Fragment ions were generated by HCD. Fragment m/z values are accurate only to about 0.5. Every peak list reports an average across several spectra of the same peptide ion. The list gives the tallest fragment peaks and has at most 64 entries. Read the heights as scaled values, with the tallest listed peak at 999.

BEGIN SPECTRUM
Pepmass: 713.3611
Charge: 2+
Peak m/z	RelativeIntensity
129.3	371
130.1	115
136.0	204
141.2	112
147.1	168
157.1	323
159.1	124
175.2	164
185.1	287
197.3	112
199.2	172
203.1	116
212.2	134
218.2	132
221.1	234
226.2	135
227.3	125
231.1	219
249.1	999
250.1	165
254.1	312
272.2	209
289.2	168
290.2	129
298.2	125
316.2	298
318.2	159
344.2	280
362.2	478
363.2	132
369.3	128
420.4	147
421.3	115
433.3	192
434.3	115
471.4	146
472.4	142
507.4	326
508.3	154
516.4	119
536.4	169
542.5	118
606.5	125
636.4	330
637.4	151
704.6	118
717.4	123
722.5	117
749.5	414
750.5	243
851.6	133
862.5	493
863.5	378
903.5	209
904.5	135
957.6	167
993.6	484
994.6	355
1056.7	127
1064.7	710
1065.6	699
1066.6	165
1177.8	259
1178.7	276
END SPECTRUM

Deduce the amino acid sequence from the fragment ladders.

Precursor: m/z 713.3611; charge: 2+; neutral mass: 1424.708 Da.

y ions: C-terminus first, starting mass water plus a proton (19.018):
y1 147.1: +128.1 = K/Q
y2 218.2: +71.1 = A
y3 289.2: +71.0 = A
y4 420.4: +131.2 = M
y5 507.4: +87.0 = S
y6 636.4: +129.0 = E
y7 749.5: +113.1 = L/I
y8 862.5: +113.0 = L/I
y9 993.6: +131.1 = M
y10 1064.7: +71.1 = A
y11 1177.8: +113.1 = L/I
Last y ion to MH+: 247.9 = a mass that would fit F + T, or M(+15.99) + T

Reading the b ions from the N-terminus, with a proton (1.007) as the start:
b2 249.1: +248.1 = a mass that would fit F + T, or M(+15.99) + T
b3 362.2: +113.1 = L/I
b4 433.3: +71.1 = A

Reading, N- to C-terminus: [248.1 Da]LAMLLESMAA(K/Q) (unresolved stretches are given as masses). L = Leu or Ile.

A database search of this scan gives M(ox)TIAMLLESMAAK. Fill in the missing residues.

M(ox)T accounts for the 248.1 gap (calc. 248.083).
Its calculated mass is 1424.708 Da, and the precursor gives 1424.708.

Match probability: 0.99
Ion assignments: y1 = 147.1, y2 = 218.2, y3 = 289.2, y4 = 420.4, y5 = 507.4, y6 = 636.4, y7 = 749.5, y8 = 862.5, y9 = 993.6, y10 = 1064.7, y11 = 1177.8, b2 = 249.1, b3 = 362.2, b4 = 433.3, b2-18 = 231.1, b3-18 = 344.2, a2 = 221.1, a5 = 536.4, p-18^2 = 704.6, b3 M+1 = 363.2, y6 M+1 = 637.4, y7 M+1 = 750.5, y9 M+1 = 994.6